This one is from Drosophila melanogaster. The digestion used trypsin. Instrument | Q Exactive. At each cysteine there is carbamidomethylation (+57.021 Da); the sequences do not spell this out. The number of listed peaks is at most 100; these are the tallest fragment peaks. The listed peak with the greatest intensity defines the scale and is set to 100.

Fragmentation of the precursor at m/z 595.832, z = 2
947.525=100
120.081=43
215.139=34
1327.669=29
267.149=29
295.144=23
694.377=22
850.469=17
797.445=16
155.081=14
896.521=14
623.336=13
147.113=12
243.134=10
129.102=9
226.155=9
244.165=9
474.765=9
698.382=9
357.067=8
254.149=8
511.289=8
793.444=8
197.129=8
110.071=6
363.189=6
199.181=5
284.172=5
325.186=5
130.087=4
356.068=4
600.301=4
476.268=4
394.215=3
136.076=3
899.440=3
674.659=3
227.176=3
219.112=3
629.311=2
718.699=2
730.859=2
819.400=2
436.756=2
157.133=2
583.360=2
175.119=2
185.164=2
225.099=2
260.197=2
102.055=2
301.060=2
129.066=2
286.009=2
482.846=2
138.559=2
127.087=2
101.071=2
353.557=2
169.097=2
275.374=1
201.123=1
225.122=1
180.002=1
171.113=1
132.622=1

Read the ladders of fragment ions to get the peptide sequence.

With m/z 595.832 and charge 2+, the precursor has a neutral mass of 1189.649 Da.

y ladder, starting at 19.018 for water plus a proton, read from the C-terminus:
y1 147.113: +128.095 = K
y2 284.172: +137.059 = H
y 583.360: +299.188 = an unassigned stretch
y 698.382: +115.022 = D
y 797.445: +99.063 = V
y 896.521: +99.076 = V
Whole peptide (MH+) minus the last y ion: 294.14 = tentatively F + F

From a start of one proton (1.007), the b ions read from the N-terminal end:
b2 295.144: +294.137 = tentatively F + F
b3 394.215: +99.071 = V

These steps get as far as (294.137 Da)VVD(299.188 Da)HK, leaving the gaps open.

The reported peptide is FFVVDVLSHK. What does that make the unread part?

FF weighs 294.137, for the gap of 294.137.
VLS weighs 299.185, for the gap of 299.188.
The whole peptide comes to 1189.650 Da, against 1189.649 measured.

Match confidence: 99%
Peak annotations: 110.071 [immonium H], 120.081 [immonium F], 129.102 [y1-H2O], 130.087 [y1-NH3], 147.113 [y1], 267.149 [a2], 284.172 [y2], 295.144 [b2], 394.215 [b3], 583.360 [y5], 698.382 [y6], 797.445 [y7], 896.521 [y8]